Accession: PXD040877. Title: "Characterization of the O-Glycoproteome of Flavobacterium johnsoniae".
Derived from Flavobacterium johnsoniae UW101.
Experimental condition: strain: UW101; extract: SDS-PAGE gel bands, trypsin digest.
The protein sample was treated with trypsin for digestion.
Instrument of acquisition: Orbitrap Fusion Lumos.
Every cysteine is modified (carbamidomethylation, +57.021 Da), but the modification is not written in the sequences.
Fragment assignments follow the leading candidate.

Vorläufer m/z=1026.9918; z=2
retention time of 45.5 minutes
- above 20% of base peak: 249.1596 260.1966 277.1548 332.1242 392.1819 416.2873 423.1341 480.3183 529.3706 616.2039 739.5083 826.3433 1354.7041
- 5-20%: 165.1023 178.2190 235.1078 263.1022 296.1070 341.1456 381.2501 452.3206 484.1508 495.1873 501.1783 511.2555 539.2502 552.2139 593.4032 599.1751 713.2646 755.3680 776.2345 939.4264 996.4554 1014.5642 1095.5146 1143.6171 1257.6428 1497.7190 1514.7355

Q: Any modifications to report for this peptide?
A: None.

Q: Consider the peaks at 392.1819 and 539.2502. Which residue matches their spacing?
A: The interval measures 147.0683 and matches phenylalanine (F), residue mass 147.0684.

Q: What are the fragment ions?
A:
y2	260.1966
y4	416.2873
y5	529.3706
y7	739.5083
y9	1014.5642
y10	1143.6171
y11	1257.6428
y12	1354.7041
y13	1514.7355
b2	277.1548
b3	392.1819
b4	539.2502
y13-NH3	1497.7190
a2	249.1596
a4	511.2555
internal-DF-CO	235.1078
internal-DF	263.1022
internal-PNE	341.1456
internal-PLLG	381.2501
internal-DFC	423.1341
internal-PLLGV	480.3183
internal-CPNE	501.1783
internal-PLLGVI	593.4032
internal-PNECD	616.2039

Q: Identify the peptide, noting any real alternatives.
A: YIDFCPNECDPLLGVIK
Probability: 99%

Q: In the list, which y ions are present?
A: y2, y4, y5, y7, y9, y10, y11, y12 and y13.

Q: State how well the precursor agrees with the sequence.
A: By calculation the m/z is 1026.9921, which means an error of -0.3 ppm.

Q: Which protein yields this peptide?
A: Two component regulator three Y domain protein (Fjoh_0602, A5FMD2), residues 1624 to 1640.

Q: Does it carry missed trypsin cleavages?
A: No.